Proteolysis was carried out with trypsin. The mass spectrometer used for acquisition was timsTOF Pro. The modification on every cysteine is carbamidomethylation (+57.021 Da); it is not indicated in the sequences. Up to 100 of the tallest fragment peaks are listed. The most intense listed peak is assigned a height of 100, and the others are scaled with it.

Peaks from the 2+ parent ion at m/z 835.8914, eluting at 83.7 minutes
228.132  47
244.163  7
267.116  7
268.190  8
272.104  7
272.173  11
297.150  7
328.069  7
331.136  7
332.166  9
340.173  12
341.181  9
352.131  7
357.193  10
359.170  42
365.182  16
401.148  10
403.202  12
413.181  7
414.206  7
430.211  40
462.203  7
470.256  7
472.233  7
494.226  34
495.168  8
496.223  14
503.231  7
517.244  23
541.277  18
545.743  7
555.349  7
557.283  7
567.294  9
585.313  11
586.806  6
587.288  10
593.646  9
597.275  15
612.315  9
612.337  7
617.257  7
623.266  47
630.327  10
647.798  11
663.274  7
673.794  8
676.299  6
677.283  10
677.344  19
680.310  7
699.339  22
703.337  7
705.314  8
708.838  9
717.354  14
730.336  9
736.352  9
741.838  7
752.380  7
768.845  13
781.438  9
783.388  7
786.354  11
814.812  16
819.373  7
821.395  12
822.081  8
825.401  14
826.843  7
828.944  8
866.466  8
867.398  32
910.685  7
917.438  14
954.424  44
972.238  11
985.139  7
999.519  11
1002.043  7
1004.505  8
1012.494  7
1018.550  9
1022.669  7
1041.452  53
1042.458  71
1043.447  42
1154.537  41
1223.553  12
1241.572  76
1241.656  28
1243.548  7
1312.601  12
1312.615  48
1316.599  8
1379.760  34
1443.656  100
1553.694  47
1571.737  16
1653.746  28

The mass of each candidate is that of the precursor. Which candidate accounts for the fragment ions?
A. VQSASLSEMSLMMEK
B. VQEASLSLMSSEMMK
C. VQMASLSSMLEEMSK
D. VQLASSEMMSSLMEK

VQMASLSSMLEEMSK, option C.

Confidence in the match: 99%
Ion assignments:
y3 365.182
y4 494.226
y5 623.266
y6 736.352
y7 867.398
y8 954.424
y9 1041.452
y10 1154.537
y11 1241.572
y12 1312.615
y13 1443.656
y14 1571.737
y14++ 786.354
b2 228.132
b3 359.170
b4 430.211
b5 517.244
b6 630.327
b7 717.354
y11-H2O 1223.553
y12-H2O++ 647.798
y14-H2O 1553.694
b4-NH3 413.181
b6-H2O 612.315
b7-H2O 699.339
b9-H2O 917.438
int MASL 403.202